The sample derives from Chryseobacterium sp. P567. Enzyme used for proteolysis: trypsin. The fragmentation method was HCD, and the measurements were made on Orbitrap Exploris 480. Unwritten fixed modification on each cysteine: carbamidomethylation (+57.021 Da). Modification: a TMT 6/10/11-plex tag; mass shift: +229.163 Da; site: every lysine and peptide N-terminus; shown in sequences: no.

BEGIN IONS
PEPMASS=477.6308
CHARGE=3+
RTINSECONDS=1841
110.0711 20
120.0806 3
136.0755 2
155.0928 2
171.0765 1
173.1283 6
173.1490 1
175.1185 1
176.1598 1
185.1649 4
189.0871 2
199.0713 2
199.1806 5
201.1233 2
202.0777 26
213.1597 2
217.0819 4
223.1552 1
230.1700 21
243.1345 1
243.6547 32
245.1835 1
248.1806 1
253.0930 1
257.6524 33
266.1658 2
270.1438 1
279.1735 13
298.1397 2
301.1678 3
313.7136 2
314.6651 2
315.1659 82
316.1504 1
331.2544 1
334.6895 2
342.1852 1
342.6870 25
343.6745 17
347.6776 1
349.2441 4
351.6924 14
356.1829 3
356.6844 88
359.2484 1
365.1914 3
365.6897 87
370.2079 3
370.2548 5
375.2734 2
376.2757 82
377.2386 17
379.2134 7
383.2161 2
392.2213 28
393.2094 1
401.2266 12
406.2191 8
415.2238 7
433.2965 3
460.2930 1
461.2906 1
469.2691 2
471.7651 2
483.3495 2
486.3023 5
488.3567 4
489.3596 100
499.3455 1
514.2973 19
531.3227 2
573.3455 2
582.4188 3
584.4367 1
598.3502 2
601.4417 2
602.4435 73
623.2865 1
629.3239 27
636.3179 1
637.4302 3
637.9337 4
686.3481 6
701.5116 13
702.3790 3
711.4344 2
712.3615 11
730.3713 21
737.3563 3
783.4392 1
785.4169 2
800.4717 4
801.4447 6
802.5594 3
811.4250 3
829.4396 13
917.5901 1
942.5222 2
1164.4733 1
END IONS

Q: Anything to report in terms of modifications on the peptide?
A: No, nothing to report.

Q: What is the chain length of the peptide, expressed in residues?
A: It has 8 residues.

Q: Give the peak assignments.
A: y2 at 489.3596 | b4-H2O²⁺ at 356.6844 | b4²⁺ at 365.6897 | b3²⁺ at 315.1659 | y1 at 376.2757 | y3 at 602.4435 | b2²⁺ at 257.6524 | b3 at 629.3239 | tag ion at 230.1700 | b4 at 730.3713 | imm(H) at 110.0711 | b2 at 514.2973 | b1 at 377.2386 | b5 at 829.4396 | y4 at 701.5116 | b4-H2O at 712.3615 | b5-H2O²⁺ at 406.2191 | b5²⁺ at 415.2238 | TV-CO internal at 173.1283 | a5 at 801.4447 | a2 at 486.3023 | a1 at 349.2441 | DT internal at 217.0819 | VL-CO internal at 185.1649 | imm(F) at 120.0806 | y5 at 802.5594 | b5-H2O at 811.4250 | a4 at 702.3790 | DT-H2O internal at 199.0713 | TV internal at 201.1233 | VL internal at 213.1597 | DTV-H2O internal at 298.1397 | b6 at 942.5222 | b6²⁺ at 471.7651 | DT-CO internal at 189.0871 | y1-NH3 at 359.2484 | y3-H2O at 584.4367 | HD internal at 253.0930 | DTV internal at 316.1504 | y6 at 917.5901 | y2²⁺ at 245.1835

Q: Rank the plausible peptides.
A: {"FHDTVLLK": 0.99}

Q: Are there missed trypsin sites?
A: None were missed.

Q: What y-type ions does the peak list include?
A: y1, y2, y3, y4, y5 and y6.

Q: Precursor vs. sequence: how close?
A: Against the calculated m/z of 477.6306, the error is +0.5 ppm.